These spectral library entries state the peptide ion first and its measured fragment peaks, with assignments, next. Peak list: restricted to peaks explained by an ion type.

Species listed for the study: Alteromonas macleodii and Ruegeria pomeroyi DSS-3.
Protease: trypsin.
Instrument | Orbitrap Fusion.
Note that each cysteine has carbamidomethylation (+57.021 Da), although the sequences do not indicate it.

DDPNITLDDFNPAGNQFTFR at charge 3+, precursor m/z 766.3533
1037.516   1000 <y9> / 869.426   906 <y7> / 519.262   494 <y9^2+> / 175.119   380 <y1> / 940.465   309 <y8> / 325.187   228 <internal PNI>
555.241   228 <b5> / 442.158   207 <b4> / 570.305   183 <y4> / 769.369   173 <b7> / 1151.565   146 <y10> / 423.237   135 <y3>
812.406   125 <y6> / 698.361   120 <y5> / 322.186   107 <y2> / 1020.492   105 <y9-NH3> / 231.062   99 <b2> / 426.236   96 <internal PNIT>
340.164   86 <internal NPAG> / 203.066   80 <a2>
Probability correct: 99%

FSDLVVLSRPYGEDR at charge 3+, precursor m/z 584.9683
596.308   1000 <y10^2+> / 645.842   838 <y11^2+> / 759.898   826 <y13^2+> / 803.413   707 <y14^2+> / 175.119   689 <y1> / 350.134   547 <b3>
702.385   509 <y12^2+> / 207.112   498 <a2> / 290.145   449 <y2> / 736.324   346 <y6> / 332.122   326 <b3-H2O> / 546.775   295 <y9^2+>
235.106   229 <b2> / 316.150   170 <internal SDL> / 201.123   164 <internal LS> / 490.232   150 <y8^2+> / 962.430   149 <y8-NH3> / 1075.514   140 <y9-NH3>
229.118   137 <internal DL> / 185.164   127 <internal LV-CO> / 435.225   124 <a4> / 328.186   99 <internal DLV> / 217.097   97 <b2-H2O> / 1174.583   95 <y10-NH3>
463.218   90 <b4> / 415.219   88 <internal SDLV> / 213.159   86 <internal LV> / 171.149   70 <internal VV-CO> / 794.407   67 <y14-H2O^2+> / 199.144   62 <internal VV>
158.092   56 <y1-NH3> / 273.119   53 <y2-NH3>
Probability correct: 99%

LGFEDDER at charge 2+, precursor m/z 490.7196
867.349   1000 <y7> / 304.161   846 <y2> / 175.119   724 <y1> / 663.249   407 <y5> / 534.213   322 <y4> / 810.323   302 <y6>
171.112   285 <b2> / 419.190   204 <y3> / 249.123   135 <internal FE-CO> / 158.092   122 <y1-NH3> / 277.117   118 <internal FE> / 318.177   108 <b3>
Probability correct: 99%

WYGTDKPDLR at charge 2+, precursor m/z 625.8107
288.202   1000 <y2> / 901.471   409 <y8> / 322.154   336 <a2> / 175.119   278 <y1> / 159.091   270 <immonium W> / 628.375   224 <y5>
500.283   210 <y4> / 1064.537   135 <y9> / 244.129   80 <internal DK> / 451.239   74 <y8^2+> / 617.300   72 <precursor-NH3^2+> / 532.772   68 <y9^2+>
350.148   62 <b2> / 963.422   53 <b8> / 743.404   31 <y6> / 844.453   31 <y7> / 159.078   30 <internal GT> / 271.176   29 <y2-NH3>
213.086   27 <internal PD> / 158.092   27 <y1-NH3>
Probability correct: 99%